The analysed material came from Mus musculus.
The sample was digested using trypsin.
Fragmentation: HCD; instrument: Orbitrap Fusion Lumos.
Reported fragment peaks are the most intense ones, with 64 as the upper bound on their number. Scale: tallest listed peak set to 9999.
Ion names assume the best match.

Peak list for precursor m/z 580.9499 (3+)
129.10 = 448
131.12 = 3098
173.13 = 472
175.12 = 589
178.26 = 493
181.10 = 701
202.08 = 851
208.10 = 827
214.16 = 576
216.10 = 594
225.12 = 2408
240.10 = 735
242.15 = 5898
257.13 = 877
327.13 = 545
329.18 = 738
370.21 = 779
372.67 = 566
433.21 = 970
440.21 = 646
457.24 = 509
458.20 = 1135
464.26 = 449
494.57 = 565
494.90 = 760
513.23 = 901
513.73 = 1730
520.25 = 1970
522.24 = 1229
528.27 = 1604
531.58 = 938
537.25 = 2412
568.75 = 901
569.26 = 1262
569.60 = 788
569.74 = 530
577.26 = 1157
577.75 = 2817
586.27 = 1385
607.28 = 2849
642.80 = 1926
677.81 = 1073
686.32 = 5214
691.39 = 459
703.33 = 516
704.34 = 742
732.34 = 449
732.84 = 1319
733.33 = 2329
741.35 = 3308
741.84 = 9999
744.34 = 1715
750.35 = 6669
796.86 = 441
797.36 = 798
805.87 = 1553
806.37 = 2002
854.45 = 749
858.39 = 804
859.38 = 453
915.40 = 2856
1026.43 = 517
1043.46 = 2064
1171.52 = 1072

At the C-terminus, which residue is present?
That is arginine (R).

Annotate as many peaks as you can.
175.12 [y1] | 202.08 [SN internal] | 214.16 [a2] | 216.10 [QS internal] | 225.12 [b2-NH3] | 242.15 [b2] | 257.13 [QQ internal] | 329.18 [QSL internal] | 370.21 [b3] | 372.67 [y7++] | 433.21 [y4] | 440.21 [b4-NH3] | 457.24 [b4] | 458.20 [y9++] | 513.23 [y10-H2O++] | 513.73 [y10-NH3++] | 520.25 [y5] | 522.24 [y10++] | 577.26 [y11-H2O++] | 577.75 [y11-NH3++] | 586.27 [y11++] | 607.28 [y6] | 642.80 [y12++] | 677.81 [y13-NH3++] | 686.32 [y13++] | 741.35 [y14-H2O++] | 741.84 [y14-NH3++] | 744.34 [y7] | 750.35 [y14++] | 805.87 [y15-NH3++] | 806.37 [y15-NH3++ 13C] | 858.39 [y8] | 915.40 [y9] | 1026.43 [y10-NH3] | 1043.46 [y10] | 1171.52 [y11]

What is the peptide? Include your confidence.
LQQSLQQGNHSSGSNR
Chance of being right: 0.99
Other candidates: -